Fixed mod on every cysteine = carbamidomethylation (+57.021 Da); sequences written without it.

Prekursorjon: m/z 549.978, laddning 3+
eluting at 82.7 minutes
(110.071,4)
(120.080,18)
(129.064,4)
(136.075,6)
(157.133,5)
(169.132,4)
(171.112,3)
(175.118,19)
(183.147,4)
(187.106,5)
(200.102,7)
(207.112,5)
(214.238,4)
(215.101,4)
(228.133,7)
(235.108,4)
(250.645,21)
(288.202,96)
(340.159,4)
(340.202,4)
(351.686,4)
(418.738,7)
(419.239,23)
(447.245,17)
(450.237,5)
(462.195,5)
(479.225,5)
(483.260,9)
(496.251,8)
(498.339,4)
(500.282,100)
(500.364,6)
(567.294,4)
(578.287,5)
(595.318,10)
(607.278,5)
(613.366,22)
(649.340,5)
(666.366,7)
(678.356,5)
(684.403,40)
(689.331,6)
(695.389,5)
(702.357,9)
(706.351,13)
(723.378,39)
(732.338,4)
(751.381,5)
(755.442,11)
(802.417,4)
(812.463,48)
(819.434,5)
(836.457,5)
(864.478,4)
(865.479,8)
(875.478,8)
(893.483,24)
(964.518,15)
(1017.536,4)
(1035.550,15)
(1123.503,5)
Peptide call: VGPNQVAGLGAAIPDLR (firm, 99%)
PTMs: none | Chemical formula: C72H122N22O22 | Bonds covered: 10 of 16 | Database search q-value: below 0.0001 | Protein match: Uncharacterized protein (TGME49_220510, S8GH04) | Position in protein: 199-215 | Stretches of unproven order: V1-Q5, A7-G8, P14-D15
Peak identities:
(110.071,4) <?>
(120.080,18) <?>
(129.064,4) <int. AG>
(136.075,6) <?>
(157.133,5) <?>
(169.132,4) <?>
(171.112,3) <int. VA>
(175.118,19) <y1>
(183.147,4) <?>
(187.106,5) <?>
(200.102,7) <int. GAA>
(207.112,5) <?>
(214.238,4) <?>
(215.101,4) <?>
(228.133,7) <int. QV>
(235.108,4) <?>
(250.645,21) <y4^2>
(288.202,96) <y2>
(340.159,4) <int. PNQ>
(340.202,4) <?>
(351.686,4) <?>
(418.738,7) <?>
(419.239,23) <?>
(447.245,17) <?>
(450.237,5) <?>
(462.195,5) <?>
(479.225,5) <b5-NH3>
(483.260,9) <y4-NH3>
(496.251,8) <b5>
(498.339,4) <?>
(500.282,100) <y4>
(500.364,6) <?>
(567.294,4) <?>
(578.287,5) <b6-NH3>
(595.318,10) <b6>
(607.278,5) <?>
(613.366,22) <y5>
(649.340,5) <?>
(666.366,7) <?>
(678.356,5) <?>
(684.403,40) <y6>
(689.331,6) <?>
(695.389,5) <?>
(702.357,9) <?>
(706.351,13) <b8-NH3>
(723.378,39) <b8>
(732.338,4) <?>
(751.381,5) <?>
(755.442,11) <y7>
(802.417,4) <?>
(812.463,48) <y8>
(819.434,5) <b9-NH3>
(836.457,5) <b9>
(864.478,4) <?>
(865.479,8) <?>
(875.478,8) <b10-H2O>
(893.483,24) <b10>
(964.518,15) <b11>
(1017.536,4) <b12-H2O>
(1035.550,15) <b12>
(1123.503,5) <?>

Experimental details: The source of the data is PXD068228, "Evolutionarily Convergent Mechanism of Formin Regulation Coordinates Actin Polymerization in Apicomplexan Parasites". Organism(s): Toxoplasma gondii ME49. Conditions of this sample: strain: ME49; extract: in-gel tryptic digest. For digestion, trypsin was used. Which instrument? Orbitrap Eclipse.